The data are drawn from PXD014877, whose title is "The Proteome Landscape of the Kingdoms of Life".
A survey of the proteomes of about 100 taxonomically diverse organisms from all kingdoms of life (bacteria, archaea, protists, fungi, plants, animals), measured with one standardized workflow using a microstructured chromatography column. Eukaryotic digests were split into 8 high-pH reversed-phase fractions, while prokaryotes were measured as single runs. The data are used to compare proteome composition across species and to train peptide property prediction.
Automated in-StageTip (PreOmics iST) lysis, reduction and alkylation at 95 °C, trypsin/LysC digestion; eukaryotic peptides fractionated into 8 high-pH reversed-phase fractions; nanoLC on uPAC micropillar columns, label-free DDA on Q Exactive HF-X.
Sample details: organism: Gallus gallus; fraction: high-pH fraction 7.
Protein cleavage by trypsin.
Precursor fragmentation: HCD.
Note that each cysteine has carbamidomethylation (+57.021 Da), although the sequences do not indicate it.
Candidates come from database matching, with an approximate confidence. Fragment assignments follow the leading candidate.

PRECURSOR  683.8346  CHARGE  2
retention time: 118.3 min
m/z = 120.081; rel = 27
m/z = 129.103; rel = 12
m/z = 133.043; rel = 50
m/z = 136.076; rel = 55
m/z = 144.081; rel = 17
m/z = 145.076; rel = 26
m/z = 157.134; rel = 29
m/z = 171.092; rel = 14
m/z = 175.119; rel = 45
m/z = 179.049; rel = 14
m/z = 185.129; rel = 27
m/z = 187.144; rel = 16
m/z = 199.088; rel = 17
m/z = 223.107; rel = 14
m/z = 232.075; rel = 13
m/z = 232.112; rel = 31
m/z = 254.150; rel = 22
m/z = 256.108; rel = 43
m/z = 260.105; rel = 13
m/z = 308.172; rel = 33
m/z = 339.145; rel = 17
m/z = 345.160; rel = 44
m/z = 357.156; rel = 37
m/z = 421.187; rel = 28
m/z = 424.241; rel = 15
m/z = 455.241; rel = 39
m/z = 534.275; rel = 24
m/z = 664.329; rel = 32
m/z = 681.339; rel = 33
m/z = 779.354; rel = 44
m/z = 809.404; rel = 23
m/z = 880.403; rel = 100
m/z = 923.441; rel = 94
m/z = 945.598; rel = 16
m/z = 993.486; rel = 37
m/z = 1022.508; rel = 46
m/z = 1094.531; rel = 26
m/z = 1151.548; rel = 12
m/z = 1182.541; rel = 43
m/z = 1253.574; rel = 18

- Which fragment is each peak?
  120.081 F immonium | 133.043 C(cam) immonium | 157.134 a2 | 175.119 y1 | 185.129 b2 | 345.160 b3 | 421.187 y3 | 534.275 y4 | 681.339 y5 | 809.404 y6 | 923.441 y7 | 1022.508 y8 | 1182.541 y9 | 1253.574 y10

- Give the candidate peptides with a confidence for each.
  IACVNQFIMDR
How sure: near certain, 99%

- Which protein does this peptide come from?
  Transportin-2 (TNPO2, O14787, Homo sapiens), residues 193 to 203 (not unique: other genes encoding it, 8).

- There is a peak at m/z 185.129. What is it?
  At m/z 185.129: b2, corresponding to the first 2 residues (IA), charge 1+.

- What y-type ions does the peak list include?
  y1, y3, y4, y5, y6, y7, y8, y9 and y10.

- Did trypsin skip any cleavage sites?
  There are none.